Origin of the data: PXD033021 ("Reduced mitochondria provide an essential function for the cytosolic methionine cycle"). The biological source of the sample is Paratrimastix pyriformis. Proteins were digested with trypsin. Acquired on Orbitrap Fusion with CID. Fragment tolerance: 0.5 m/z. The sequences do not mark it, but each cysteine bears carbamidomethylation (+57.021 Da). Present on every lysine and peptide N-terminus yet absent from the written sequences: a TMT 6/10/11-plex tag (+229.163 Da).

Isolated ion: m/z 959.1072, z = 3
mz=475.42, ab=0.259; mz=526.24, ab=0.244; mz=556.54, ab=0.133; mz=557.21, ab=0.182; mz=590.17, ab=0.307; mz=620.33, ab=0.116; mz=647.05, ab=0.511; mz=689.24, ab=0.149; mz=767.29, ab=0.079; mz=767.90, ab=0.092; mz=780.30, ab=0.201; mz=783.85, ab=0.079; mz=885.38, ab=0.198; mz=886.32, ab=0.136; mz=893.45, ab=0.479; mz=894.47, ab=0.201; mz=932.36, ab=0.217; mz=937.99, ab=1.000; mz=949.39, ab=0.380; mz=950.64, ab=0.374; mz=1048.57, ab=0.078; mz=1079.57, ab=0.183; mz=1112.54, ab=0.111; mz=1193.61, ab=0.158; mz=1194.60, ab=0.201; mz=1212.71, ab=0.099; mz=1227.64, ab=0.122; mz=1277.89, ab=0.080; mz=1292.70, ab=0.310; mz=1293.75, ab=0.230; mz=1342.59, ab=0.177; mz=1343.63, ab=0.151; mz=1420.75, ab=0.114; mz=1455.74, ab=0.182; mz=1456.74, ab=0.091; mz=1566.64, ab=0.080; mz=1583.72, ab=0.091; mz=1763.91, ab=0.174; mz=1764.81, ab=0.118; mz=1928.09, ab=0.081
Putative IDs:
#1 ENFCIGENVQLDDYPYVHMM[Oxidation]R (confidence 60%)
#2 ENFCIGENVQLDDYPYVHM[Oxidation]MR (confidence 40%)
The peaks do not settle the modification site.
From protein: Uncharacterized protein (PAPYR_6440, A0ABQ8UF94); Residues: 37-57; Protein's organism: Paratrimastix pyriformis; Precursor neutral mass: 2874.300 Da
Ion assignments for the leading candidate:
mz=475.42, ab=0.259, id=y7^2; mz=526.24, ab=0.244, id=n/a; mz=556.54, ab=0.133, id=n/a; mz=557.21, ab=0.182, id=y8^2; mz=590.17, ab=0.307, id=y4; mz=620.33, ab=0.116, id=b3; mz=647.05, ab=0.511, id=b9^2; mz=689.24, ab=0.149, id=y5; mz=767.29, ab=0.079, id=b11^2; mz=767.90, ab=0.092, id=n/a; mz=780.30, ab=0.201, id=b4; mz=783.85, ab=0.079, id=n/a; mz=885.38, ab=0.198, id=n/a; mz=886.32, ab=0.136, id=n/a; mz=893.45, ab=0.479, id=b5; mz=894.47, ab=0.201, id=b5+i; mz=932.36, ab=0.217, id=y7-NH3 or b6-H2O; mz=937.99, ab=1.000, id=n/a; mz=949.39, ab=0.380, id=y7; mz=950.64, ab=0.374, id=n/a; mz=1048.57, ab=0.078, id=y17^2; mz=1079.57, ab=0.183, id=b7; mz=1112.54, ab=0.111, id=y8; mz=1193.61, ab=0.158, id=b8; mz=1194.60, ab=0.201, id=n/a; mz=1212.71, ab=0.099, id=n/a; mz=1227.64, ab=0.122, id=y9; mz=1277.89, ab=0.080, id=b19^2; mz=1292.70, ab=0.310, id=b9; mz=1293.75, ab=0.230, id=b9+i; mz=1342.59, ab=0.177, id=y10; mz=1343.63, ab=0.151, id=y10+i; mz=1420.75, ab=0.114, id=b10; mz=1455.74, ab=0.182, id=y11; mz=1456.74, ab=0.091, id=y11+i; mz=1566.64, ab=0.080, id=y12-NH3; mz=1583.72, ab=0.091, id=y12; mz=1763.91, ab=0.174, id=b13; mz=1764.81, ab=0.118, id=b13+i; mz=1928.09, ab=0.081, id=n/a